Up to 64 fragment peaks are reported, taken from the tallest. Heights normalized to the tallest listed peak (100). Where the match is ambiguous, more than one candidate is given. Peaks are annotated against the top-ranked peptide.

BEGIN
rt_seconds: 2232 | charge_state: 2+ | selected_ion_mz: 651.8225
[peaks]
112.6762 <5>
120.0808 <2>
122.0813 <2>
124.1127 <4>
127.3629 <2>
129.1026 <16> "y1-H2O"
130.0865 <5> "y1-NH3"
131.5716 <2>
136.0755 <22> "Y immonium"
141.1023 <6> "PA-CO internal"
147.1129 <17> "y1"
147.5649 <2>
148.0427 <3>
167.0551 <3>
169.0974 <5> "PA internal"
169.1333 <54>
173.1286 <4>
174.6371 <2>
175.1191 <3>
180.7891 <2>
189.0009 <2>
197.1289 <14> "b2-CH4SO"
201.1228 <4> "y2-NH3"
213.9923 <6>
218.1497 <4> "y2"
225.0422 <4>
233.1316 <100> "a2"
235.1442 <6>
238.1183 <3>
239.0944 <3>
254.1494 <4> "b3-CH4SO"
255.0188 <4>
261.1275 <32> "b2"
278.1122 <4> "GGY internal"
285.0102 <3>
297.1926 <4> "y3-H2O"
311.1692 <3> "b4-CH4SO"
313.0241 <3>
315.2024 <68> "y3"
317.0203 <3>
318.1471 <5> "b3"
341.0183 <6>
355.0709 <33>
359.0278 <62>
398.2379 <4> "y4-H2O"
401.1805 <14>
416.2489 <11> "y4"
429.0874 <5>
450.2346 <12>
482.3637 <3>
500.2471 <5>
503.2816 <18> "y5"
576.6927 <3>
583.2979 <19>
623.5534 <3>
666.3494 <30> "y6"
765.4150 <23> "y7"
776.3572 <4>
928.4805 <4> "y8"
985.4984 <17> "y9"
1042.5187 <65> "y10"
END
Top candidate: M[+15.9949]LGGYVYSTPAK
Assignment confidence: 0.99
Modified residues: oxidation on M1 | Calculated mass: 1301.6326 Da | Error: -1.6 ppm | Share of listed intensity explained: 62% | Cleavages seen: 10 of 11 | From protein: Arylamine N-acetyltransferase 1 (NAT1, P18440) | Taxon: Homo sapiens | Precursor neutral mass: 1301.630 Da | Order taken from the database: M1-L2

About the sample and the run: Origin (species): Homo sapiens. Fragmentation used: HCD.